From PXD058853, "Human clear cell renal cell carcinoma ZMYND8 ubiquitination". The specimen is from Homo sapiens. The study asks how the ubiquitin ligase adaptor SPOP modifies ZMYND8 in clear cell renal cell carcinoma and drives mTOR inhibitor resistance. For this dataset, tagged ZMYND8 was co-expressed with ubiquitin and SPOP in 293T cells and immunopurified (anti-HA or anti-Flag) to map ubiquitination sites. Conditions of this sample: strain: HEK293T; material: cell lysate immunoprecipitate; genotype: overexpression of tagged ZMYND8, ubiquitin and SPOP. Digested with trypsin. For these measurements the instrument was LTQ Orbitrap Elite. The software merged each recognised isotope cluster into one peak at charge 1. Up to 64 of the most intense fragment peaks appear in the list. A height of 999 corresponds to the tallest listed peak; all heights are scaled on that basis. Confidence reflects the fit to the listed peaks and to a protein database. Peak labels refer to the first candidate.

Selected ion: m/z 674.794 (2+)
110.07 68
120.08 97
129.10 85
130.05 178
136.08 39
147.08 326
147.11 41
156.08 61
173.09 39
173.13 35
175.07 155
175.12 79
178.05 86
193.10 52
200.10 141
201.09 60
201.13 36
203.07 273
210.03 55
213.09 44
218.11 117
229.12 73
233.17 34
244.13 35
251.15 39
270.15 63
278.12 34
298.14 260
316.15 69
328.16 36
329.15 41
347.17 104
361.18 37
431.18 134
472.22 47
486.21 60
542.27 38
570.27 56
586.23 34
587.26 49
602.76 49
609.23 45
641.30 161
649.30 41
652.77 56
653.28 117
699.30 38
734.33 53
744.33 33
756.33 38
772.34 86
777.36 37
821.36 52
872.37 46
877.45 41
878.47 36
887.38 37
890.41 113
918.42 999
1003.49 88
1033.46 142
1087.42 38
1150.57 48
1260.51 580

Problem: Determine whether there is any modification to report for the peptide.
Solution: The answer is no.

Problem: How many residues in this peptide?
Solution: 12 residues.

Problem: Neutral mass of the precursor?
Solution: 1347.573 Da [(m/z − 1.00728) × 2].

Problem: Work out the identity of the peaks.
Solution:
y1 +Q: 147.08
y2 +M: 278.12
y4 +HA: 486.21
y5 +T: 587.26
y6 +F: 734.33
y7 +S: 821.36
y8 +P: 918.42
b2 +DS: 203.07
b3 +L: 316.15
b4 +D: 431.18
y1-NH3: 130.05
b3-H2O: 298.14
a2: 175.07
internal SL-CO: 173.13
internal SL: 201.13
internal DP: 213.09
internal LD: 229.12
internal PSFTH: 570.27
internal PSFTHA: 641.30
imm. H: 110.07
imm. F: 120.08

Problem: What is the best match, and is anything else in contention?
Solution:
1. DSLDPSFTHAMQ, probability 0.99

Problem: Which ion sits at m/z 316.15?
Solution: Ion: b3. m/z: 316.15. Corresponds to the first 3 residues (DSL), charge 1+.

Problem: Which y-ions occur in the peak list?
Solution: y1, y2, y4, y5, y6, y7 and y8.

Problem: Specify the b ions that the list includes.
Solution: b2, b3 and b4.

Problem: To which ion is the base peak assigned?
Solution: The ion observed at m/z 918.42 is y8. It represents the last 8 residues (PSFTHAMQ), charge 1+.